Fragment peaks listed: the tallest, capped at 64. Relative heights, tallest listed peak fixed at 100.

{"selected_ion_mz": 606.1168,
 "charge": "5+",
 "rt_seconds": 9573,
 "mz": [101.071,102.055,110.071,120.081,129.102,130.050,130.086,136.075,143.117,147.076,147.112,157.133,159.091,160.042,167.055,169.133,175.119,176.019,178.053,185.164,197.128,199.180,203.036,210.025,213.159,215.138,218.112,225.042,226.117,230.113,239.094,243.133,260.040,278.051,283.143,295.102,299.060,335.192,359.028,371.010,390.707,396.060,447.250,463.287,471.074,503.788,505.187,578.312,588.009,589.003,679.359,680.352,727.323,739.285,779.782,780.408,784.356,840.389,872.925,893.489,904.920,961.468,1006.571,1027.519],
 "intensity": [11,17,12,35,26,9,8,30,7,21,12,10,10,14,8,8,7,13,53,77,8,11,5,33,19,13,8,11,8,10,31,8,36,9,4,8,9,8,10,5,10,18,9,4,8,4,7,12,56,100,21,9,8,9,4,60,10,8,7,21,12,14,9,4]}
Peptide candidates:
* VIGM[Oxidation]HYFSPVDKM[Oxidation]QLLEIITTDKTSK (0.90)
Mods: oxidation on M4 and oxidation on M13 | Formula: C135H220N32O42S2 | Precursor mass error: -0.9 ppm | Share of listed intensity explained: 52% | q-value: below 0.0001 | Protein: Trifunctional enzyme subunit alpha, mitochondrial (Hadha, Q8BMS1) | Species: Mus musculus | Order not fixed by the main ion series: V1-I2, G3-D11, K12-E17, T24-S25
Annotation:
- 147.112: y1
- 335.192: y3
- 463.287: y4
- 578.312: y5
- 679.359: y6
- 780.408: y7
- 390.707: y7++
- 893.489: y8
- 447.250: y8++
- 1006.571: y9
- 503.788: y9++
- 589.003: y15+++
- 213.159: b2
- 129.102: y1-H2O
- 130.086: y1-NH3
- 185.164: a2
- 169.133: int(PV-CO)
- 197.128: int(PV)
- 215.138: int(IT)
- 243.133: int(LE)
- 505.187: int(GM[Oxidation]HY)
- 101.071: imm Q
- 102.055: imm E
- 110.071: imm H
- 120.081: imm F
- 136.075: imm Y

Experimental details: The study covers Homo sapiens and Mus musculus. Recorded for this sample: material: heart; time: adult (90 days); extract: mitochondria-enriched protein extract. Peptides were produced with trypsin as the protease. Instrument of acquisition: Q Exactive.